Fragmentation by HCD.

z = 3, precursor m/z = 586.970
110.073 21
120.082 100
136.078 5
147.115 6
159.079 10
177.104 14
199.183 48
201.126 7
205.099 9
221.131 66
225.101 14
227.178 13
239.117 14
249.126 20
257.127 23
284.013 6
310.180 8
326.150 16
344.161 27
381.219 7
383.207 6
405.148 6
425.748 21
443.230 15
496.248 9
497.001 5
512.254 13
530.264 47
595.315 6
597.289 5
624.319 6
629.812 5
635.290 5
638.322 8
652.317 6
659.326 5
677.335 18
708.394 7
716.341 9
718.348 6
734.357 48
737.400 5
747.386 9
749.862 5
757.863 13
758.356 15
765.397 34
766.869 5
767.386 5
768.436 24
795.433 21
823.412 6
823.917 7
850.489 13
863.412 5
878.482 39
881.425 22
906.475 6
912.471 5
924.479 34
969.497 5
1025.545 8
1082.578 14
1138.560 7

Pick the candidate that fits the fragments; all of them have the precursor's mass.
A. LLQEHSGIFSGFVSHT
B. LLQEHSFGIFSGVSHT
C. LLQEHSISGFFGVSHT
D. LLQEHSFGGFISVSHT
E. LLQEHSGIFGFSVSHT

Option E: LLQEHSGIFGFSVSHT.

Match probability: 99%
Labelled peaks: 120.082 F immonium, 199.183 a2, 734.357 y7, 530.264 y5, 878.482 b8, 765.397 b7, 344.161 y3, 257.127 y2, 881.425 y8, 110.073 H immonium, 677.335 y6, 326.150 y3-H2O, 443.230 y4, 758.356 y14-NH3^2, 1082.578 b10, 177.104 int FG-CO, 239.117 y2-H2O, 225.101 int HS, 850.489 a8, 757.863 y14-H2O^2, 512.254 y5-H2O, 227.178 b2, 747.386 b7-H2O, 205.099 int FG, 716.341 y7-H2O, 638.322 y12^2, 1025.545 b9, 823.917 y15^2+i, 1138.560 y11, 383.207 b7^2, 823.412 y15^2, 766.869 y14^2, 737.400 a7, 863.412 y8-H2O, 659.326 y6-H2O